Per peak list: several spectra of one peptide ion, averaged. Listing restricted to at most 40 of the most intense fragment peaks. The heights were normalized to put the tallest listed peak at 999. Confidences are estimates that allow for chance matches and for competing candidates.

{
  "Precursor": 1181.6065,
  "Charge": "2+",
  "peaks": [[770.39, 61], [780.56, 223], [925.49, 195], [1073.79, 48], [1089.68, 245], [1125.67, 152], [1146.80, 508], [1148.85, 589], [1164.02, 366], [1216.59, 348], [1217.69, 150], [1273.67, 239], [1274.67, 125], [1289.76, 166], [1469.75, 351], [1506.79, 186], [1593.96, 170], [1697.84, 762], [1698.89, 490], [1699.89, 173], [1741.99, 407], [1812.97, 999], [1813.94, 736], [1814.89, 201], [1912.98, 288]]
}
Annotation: 780.56 y4, 925.49 b6-H2O, 1089.68 y7, 1146.80 y8, 1216.59 b8, 1217.69 b8 M+1, 1273.67 b9, 1274.67 b9 M+1, 1289.76 y9-NH3, 1469.75 b11, 1506.79 y11, 1593.96 y12, 1697.84 b13, 1698.89 b13 M+1, 1812.97 b14, 1813.94 b14 M+1
Sequence: [+304.2054]-SDDFSSLC[+57.0215]GPVIDDVK[+304.2054], 99%
Bond coverage: 8 of 15
Order not fixed by the main ion series: S1-F4, S6-C8, P10-V11, V15-K16

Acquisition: Material from Arabidopsis thaliana was analysed. Fragmentation was carried out by CID. Fragment masses are of low resolution, good to about 0.5 m/z.